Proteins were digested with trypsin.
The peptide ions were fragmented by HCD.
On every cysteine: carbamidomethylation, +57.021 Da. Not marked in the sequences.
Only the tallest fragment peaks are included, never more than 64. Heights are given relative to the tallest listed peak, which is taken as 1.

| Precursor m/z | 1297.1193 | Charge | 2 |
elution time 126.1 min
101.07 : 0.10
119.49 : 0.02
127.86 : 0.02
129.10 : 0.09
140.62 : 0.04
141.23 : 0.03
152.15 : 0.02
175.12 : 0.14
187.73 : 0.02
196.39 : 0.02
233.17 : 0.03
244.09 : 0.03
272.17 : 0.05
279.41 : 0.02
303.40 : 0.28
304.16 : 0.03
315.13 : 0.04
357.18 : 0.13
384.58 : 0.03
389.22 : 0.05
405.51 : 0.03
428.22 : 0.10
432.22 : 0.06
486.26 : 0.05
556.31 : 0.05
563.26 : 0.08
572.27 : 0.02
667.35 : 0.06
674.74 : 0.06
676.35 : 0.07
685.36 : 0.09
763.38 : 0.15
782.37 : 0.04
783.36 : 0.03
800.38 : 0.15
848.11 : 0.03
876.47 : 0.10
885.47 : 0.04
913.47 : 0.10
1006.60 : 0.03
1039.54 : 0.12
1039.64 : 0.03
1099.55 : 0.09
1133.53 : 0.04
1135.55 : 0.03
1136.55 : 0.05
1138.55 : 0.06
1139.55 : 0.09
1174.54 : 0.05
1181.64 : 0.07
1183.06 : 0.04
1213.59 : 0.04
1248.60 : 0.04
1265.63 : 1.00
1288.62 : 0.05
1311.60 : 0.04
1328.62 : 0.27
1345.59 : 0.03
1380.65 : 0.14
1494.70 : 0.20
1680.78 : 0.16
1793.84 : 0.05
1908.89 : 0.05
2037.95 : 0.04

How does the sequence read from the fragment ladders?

From precursor m/z 1297.1193 and charge 2+, the neutral mass comes to 2592.224 Da.

y fragments, read from the C-terminus, starting with one water and one proton (19.018):
y1 175.12: +156.10 = R
y2 304.16: +129.04 = E
y3 432.22: +128.06 = Q
y4 563.26: +131.04 = M
y5 676.35: +113.09 = L/I
y6 763.38: +87.03 = S
y7 876.47: +113.09 = L/I
y8 1039.54: +163.07 = Y
y10 1265.63: +226.09 = a gap that may be E + P (this step gives no order)
y11 1380.65: +115.02 = D
y12 1494.70: +114.05 = N
y13 1680.78: +186.08 = W
y15 1908.89: +228.11 = a gap that may be D + L/I, or E + V, or M + P (this step gives no order)
y16 2037.95: +129.06 = E
MH+ minus the last y ion: 555.28 = a gap (residues unknown)

b series, N-terminal residue first, counted from a proton (1.007):
b? 357.18: +356.17 = a gap (residues unknown)
b? 428.22: +71.04 = A
b? 556.31: +128.09 = K
b? 685.36: +129.05 = E
b? 800.38: +115.02 = D
b? 913.47: +113.09 = L/I
b? 1099.55: +186.08 = W
b? 1213.59: +114.04 = N
b? 1328.62: +115.03 = D

The steps fix {356.17}AKEDLWND{226.09}YLSLMQER, where a mass stands for residues that they leave open. L stands for leucine or isoleucine, which have the same mass.

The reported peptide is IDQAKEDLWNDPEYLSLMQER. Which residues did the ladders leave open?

IDQ weighs 356.170, for the gap of 356.17.
PE weighs 226.095, for the gap of 226.09.
The peptide's calculated mass is 2592.217 Da.

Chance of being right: 99%
Peak labels: 175.12 -> y1 +R, 304.16 -> y2 +E, 432.22 -> y3 +Q, 563.26 -> y4 +M, 676.35 -> y5 +L, 763.38 -> y6 +S, 876.47 -> y7 +L, 1039.54 -> y8 +Y, 1265.63 -> y10 +PE, 1380.65 -> y11 +D, 1494.70 -> y12 +N, 1680.78 -> y13 +W, 1908.89 -> y15 +DL, 2037.95 -> y16 +E, 1183.06 -> y19²⁺ +QAK, 357.18 -> b3 +IDQ, 428.22 -> b4 +A, 556.31 -> b5 +K, 685.36 -> b6 +E, 800.38 -> b7 +D, 913.47 -> b8 +L, 1099.55 -> b9 +W, 1213.59 -> b10 +N, 1328.62 -> b11 +D, 1248.60 -> y10-NH3, 1174.54 -> y19-NH3²⁺, 667.35 -> b6-H2O, 782.37 -> b7-H2O, 783.36 -> b7-NH3, 1311.60 -> b11-NH3, 1136.55 -> b19-H2O²⁺, 885.47 -> a8, 1288.62 -> prec-NH3²⁺, 244.09 -> int(DQ), 315.13 -> int(DQA), 486.26 -> int(KEDL), 101.07 -> immonium Q